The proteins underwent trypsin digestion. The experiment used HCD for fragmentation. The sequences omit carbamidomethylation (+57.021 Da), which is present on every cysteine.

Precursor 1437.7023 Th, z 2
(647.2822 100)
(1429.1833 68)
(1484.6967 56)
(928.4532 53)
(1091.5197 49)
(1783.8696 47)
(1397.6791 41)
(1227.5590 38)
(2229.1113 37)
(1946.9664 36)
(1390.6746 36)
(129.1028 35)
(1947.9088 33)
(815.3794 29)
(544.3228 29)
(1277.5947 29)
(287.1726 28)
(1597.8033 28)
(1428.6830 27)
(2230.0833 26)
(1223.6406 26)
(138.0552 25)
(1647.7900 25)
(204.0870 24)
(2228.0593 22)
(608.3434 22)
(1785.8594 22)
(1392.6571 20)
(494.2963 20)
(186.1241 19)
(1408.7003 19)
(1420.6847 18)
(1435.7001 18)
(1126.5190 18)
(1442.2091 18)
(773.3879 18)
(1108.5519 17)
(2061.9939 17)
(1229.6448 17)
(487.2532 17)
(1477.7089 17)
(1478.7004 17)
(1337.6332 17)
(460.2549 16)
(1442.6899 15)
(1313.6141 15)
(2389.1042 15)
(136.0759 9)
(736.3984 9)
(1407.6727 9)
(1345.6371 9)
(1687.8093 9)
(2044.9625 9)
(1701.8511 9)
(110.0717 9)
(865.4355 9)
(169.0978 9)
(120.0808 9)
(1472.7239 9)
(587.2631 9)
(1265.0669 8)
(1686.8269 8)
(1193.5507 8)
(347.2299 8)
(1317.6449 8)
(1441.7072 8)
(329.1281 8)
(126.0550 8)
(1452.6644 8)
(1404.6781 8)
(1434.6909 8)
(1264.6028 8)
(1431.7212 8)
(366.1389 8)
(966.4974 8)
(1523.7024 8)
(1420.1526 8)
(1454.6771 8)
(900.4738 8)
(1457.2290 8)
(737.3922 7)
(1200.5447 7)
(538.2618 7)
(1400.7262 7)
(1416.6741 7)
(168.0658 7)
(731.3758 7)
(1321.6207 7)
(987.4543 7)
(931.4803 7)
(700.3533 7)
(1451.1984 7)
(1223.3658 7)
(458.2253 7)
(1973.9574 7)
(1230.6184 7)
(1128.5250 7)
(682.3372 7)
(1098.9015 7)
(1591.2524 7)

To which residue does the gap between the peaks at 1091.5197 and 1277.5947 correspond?
Delta = 186.0750; match: tryptophan (W) (residue mass 186.0793).

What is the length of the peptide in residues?
25 residues.

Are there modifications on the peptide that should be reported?
The answer is no.

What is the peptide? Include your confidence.
AETGKCPALYWLSGLTCTEQNFISK, 99%

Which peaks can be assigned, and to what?
647.28 b6 | 1429.18 precursor-17^2+ | 1484.70 y13 | 928.45 b9 | 1091.52 b10 | 1783.87 y15 | 1397.68 y12 | 1227.56 y10 | 1946.97 y16 | 1390.67 b12 | 129.10 y1-18 | 815.38 b8 | 1277.59 b11 | 287.17 int TGK | 1597.80 y14 | 1428.68 precursor-18^2+ | 1647.79 b15 | 608.34 y5 | 494.30 y4 | 186.12 int GK | 1126.52 y9 | 487.25 b5 | 1477.71 b13 | 1478.70 b13 13C | 1337.63 y23^2+ | 136.08 immonium Y | 736.40 y6 | 865.44 y7 | 169.10 int PA | 120.08 immonium F | 347.23 y3 | 329.13 int CPA | 1264.60 b22^2+ | 966.50 y8

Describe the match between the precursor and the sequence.
The error is +6.0 ppm relative to the theoretical m/z of 1437.6937.

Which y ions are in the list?
y3, y4, y5, y6, y7, y8, y9, y10, y12, y13, y14, y15, y16 and y23.